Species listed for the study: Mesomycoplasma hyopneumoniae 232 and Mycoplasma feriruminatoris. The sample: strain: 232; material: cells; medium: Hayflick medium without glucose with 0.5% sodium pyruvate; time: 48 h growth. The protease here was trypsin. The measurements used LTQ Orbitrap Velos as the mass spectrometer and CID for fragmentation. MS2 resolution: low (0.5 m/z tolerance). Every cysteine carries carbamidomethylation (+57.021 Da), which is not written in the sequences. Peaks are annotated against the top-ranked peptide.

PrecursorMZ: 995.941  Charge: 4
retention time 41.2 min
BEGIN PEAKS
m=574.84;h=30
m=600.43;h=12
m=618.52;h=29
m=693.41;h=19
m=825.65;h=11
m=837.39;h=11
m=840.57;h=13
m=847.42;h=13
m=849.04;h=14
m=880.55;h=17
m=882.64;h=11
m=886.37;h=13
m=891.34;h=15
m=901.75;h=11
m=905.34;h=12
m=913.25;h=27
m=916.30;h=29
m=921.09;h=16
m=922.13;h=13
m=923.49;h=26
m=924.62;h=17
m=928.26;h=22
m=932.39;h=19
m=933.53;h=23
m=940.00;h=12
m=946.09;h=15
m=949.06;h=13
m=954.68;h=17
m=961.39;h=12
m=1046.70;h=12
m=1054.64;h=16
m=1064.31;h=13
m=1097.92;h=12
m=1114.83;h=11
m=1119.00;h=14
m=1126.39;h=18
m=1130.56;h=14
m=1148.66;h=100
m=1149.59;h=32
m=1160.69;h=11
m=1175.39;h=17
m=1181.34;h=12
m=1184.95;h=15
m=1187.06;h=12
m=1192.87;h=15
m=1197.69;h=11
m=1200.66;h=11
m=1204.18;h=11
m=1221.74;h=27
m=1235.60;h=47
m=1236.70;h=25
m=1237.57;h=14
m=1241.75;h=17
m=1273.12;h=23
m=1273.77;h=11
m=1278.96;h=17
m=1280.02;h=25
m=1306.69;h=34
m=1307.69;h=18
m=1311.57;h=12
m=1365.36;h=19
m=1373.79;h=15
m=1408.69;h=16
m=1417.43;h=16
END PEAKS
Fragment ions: y7 (693.41), y9 +TE (923.49), y11 +PQ (1148.66), y11 2+ (574.84), y12 +S (1235.60), y12 2+ (618.52), y13 +A (1306.69), y24 2+ (1241.75), b13 (1311.57), b27 2+ (1373.79), y11-H2O (1130.56), b9-NH3 (932.39), y9 isotope (924.62), y11 isotope (1149.59), y12 isotope (1236.70), y13 isotope (1307.69)
Best candidate: TTTTNSNTQSSSTSTNNQSSNGSQQMASPQTESSLSTAK
Probability correct: 90%
Alternatives: none
Elemental formula: C152H254N50O73S
Monoisotopic mass: 3979.7421 Da
Bonds covered: 7 of 38
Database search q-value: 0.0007
Protein: P110 membrane protein (p110, Q600G1)
Protein's organism: Mesomycoplasma hyopneumoniae
Measured neutral mass: 3979.735 Da
Order not shown by the fragments: T1-T13, S14-T15, N16-M26, P29-Q30, T31-E32, S33-K39